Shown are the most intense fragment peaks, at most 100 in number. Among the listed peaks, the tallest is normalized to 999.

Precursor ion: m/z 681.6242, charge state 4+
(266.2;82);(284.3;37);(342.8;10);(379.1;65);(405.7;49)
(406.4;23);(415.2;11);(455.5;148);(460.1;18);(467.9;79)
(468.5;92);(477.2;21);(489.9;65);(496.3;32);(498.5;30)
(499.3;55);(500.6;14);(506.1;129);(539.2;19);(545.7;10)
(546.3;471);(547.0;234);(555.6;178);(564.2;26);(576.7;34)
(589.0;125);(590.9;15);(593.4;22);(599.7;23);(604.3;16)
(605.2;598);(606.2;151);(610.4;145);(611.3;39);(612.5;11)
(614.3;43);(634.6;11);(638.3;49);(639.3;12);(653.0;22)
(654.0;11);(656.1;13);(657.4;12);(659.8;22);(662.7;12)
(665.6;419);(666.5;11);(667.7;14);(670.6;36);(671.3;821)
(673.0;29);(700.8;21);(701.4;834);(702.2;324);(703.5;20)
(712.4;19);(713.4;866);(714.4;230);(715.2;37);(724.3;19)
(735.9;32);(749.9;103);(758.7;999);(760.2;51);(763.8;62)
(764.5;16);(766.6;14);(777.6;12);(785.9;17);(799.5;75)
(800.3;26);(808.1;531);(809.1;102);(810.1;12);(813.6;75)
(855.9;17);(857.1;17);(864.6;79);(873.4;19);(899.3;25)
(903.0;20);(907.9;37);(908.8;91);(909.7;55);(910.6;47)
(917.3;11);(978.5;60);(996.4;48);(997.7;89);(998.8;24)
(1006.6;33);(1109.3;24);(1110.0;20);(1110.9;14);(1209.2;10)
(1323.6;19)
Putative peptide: (+229.16)-TEPGVPVSLVNPQPSSGHFSTK(+229.16) (confident)
Formula: C116[13C]8H197N29[15N]2O37
Precursor error: -0.7 ppm
Explained intensity: 52%
Backbone bonds with an ion: 10 of 21
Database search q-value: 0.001
Protein match: Leucine--tRNA ligase, cytoplasmic (Lars1, Q8BMJ2)
Residues the ladder does not order: T1-G4, P6-V7, P12-Q13, P14-F19, T21-K22
Marked peaks: b(7)++ (455.5) | y(2) (477.2) | y(12)+++ (506.1) | b(9)++ (555.6) | y(3) (564.2) | y(9)++ (589.0) | b(4) (614.3) | y(17)+++ (671.3) | y(11)++ (701.4) | b(5) (713.4) | b(5) 13C (714.4) | y(12)++ (758.7) | y(13)++ (808.1) | y(14)++ (864.6) | y(15)++ (907.9) | b(8)-H2O (978.5) | b(8) (996.4)

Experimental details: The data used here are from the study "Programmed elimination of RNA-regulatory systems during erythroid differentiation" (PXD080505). Organisms in this study: Homo sapiens and Mus musculus. Recorded for this sample: material: sorted blood reticulocytes; method: TMT multiplexed, SPS-MS3 with FAIMS; fraction: BPRP fraction 07. Peptides were produced with trypsin as the protease. Tandem mass spectra were obtained by CID. Fragment m/z values are accurate only to about 0.5.